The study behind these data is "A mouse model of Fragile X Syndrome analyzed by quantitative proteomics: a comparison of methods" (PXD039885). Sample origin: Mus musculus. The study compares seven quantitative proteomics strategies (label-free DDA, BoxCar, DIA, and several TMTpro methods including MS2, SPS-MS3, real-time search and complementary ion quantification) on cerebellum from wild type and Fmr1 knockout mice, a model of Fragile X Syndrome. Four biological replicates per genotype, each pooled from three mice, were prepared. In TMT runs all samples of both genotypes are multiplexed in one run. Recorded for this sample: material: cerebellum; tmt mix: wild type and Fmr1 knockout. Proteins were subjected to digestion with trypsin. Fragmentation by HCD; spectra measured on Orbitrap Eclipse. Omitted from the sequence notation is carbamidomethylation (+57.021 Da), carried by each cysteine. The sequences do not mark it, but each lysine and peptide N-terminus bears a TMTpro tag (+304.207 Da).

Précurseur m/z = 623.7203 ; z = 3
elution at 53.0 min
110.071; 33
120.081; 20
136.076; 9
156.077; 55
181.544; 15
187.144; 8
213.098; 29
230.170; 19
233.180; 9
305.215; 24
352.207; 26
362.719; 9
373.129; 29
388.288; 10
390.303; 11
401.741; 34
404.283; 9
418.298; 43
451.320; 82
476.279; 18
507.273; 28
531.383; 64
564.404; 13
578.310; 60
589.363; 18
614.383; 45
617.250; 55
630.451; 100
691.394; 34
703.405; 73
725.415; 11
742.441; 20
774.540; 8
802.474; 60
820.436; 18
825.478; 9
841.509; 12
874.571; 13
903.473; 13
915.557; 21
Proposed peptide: GNINVILVQYK (confidence 99%)
Theoretical neutral mass: 1868.1381 Da
Mass error: +0.5 ppm
Share of listed intensity explained: 34%
Bonds covered: 9 of 10
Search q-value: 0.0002
Source protein: Interleukin-1 receptor accessory protein (Il1rap, Q61730)
Protein positions: 494-504
Organism: Mus musculus
Precursor neutral mass: 1868.139 Da
Peaks accounted for: imm. Y at 136.076, tag ion at 305.215, y1 at 451.320, b2 at 476.279, b3 at 589.363, y2 at 614.383, b4 at 703.405, y3-NH3 at 725.415, y3 at 742.441, b5 at 802.474, y4 at 841.509, b6 at 915.557